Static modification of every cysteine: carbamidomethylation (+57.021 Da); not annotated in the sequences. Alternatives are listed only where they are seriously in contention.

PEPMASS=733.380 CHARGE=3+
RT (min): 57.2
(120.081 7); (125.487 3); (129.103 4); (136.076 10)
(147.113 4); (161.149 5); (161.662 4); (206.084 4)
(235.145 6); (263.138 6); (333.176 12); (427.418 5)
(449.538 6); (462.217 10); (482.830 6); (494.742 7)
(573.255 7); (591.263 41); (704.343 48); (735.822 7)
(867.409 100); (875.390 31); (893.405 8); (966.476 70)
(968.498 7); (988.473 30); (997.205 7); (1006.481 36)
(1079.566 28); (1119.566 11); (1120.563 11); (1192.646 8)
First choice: FGISANDTSILIVYIEEGEK
Posterior probability: 99%
Monoisotopic mass: 2197.1154 Da | Share of listed intensity explained: 89% | Measured neutral mass: 2197.118 Da | Order taken from the database: F1-S9, G18-E19
Fragment assignments: y1 at 147.113 | y3 at 333.176 | y4 at 462.217 | y5 at 591.263 | y6 at 704.343 | y7 at 867.409 | y8 at 966.476 | y9 at 1079.566 | y10 at 1192.646 | b9 at 893.405 | b10 at 1006.481 | b11 at 1119.566 | y1-H2O at 129.103 | y5-H2O at 573.255 | b9-H2O at 875.390 | b10-H2O at 988.473 | internal VY-CO at 235.145 | internal VY at 263.138 | immonium F at 120.081 | immonium Y at 136.076 | b11 isotope at 1120.563

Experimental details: Taxonomy: Homo sapiens. The protease here was trypsin. Acquired with HCD fragmentation.